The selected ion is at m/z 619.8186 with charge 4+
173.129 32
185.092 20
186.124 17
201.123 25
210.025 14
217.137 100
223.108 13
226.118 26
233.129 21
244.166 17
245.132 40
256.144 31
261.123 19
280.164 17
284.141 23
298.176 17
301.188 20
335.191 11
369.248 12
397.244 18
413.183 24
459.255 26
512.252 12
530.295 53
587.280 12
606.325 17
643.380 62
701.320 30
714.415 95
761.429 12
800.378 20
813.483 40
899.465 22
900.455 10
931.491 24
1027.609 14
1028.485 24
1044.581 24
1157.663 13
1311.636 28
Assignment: YPSLVSYNKLPWEVVNHDSTK
Conf.: 90%
Modifications: none
Chemical formula: C114H170N28O34
Calculated monoisotopic mass: 2475.2434 Da
Matched intensity: 18%
Taxon: Leishmania tarentolae
Observed mass: 2475.245 Da
Residues the ladder does not order: Y1-P2, S3-L10, P11-W12, H17-D18, S19-K21
Fragment ions: 701.320: y6, 1311.636: y11, 1028.485: y9, 899.465: y8, 233.129: a2, 800.378: y7, 261.123: b2, 587.280: y5, 335.191: y3

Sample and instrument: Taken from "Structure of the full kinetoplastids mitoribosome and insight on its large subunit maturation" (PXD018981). Species listed for the study: Leishmania tarentolae and Trypanosoma cruzi cruzi. Proteins were cut into peptides with trypsin. The measurements used Q Exactive as the mass spectrometer and HCD for fragmentation.